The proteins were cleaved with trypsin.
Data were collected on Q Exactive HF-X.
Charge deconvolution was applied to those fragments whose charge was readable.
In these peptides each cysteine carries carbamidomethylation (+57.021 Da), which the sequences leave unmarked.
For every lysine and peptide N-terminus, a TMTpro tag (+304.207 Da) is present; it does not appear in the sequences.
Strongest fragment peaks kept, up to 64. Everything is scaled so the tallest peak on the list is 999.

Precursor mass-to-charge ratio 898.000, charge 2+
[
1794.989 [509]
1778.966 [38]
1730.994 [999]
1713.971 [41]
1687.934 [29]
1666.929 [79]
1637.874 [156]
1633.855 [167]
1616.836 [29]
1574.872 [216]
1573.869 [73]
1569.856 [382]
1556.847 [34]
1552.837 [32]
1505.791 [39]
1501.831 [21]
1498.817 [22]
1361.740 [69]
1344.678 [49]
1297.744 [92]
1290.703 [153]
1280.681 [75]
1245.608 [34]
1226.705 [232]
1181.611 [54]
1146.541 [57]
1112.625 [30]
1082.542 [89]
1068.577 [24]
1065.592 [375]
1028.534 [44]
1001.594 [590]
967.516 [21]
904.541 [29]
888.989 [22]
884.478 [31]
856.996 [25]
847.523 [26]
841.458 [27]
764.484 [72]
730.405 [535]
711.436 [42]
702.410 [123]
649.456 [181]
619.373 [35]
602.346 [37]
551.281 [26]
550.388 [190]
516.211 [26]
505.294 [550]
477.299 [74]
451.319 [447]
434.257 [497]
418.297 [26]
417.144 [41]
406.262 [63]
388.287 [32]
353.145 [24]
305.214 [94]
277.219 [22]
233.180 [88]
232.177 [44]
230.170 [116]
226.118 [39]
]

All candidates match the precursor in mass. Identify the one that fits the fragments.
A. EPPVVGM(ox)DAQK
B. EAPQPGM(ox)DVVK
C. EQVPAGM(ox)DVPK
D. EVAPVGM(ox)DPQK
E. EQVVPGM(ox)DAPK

The answer is B. Matched b and y ions per candidate: 5 for A, 15 for B, 4 for C, 4 for D and 4 for E.

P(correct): 0.99
Assigned peaks: 226.12 = PQ internal, 305.21 = whole tag, 406.26 = a1, 417.14 = PGM(ox)D internal, 434.26 = b1, 451.32 = y1, 477.30 = a2, 505.29 = b2, 516.21 = PGM(ox)DV internal, 550.39 = y2, 602.35 = b3, 649.46 = y3, 702.41 = a4, 730.41 = b4, 764.48 = y4, 847.52 = y5-CH4SO, 884.48 = b6, 888.99 = precursor-H2O++, 904.54 = y6-CH4SO, 967.52 = b7-CH4SO, 1001.59 = y7-CH4SO, 1065.59 = y7, 1082.54 = b8-CH4SO, 1146.54 = b8, 1181.61 = b9-CH4SO, 1226.71 = y9-CH4SO, 1245.61 = b9, 1280.68 = b10-CH4SO, 1290.70 = y9, 1297.74 = y10-CH4SO, 1344.68 = b10, 1361.74 = y10, 1794.99 = precursor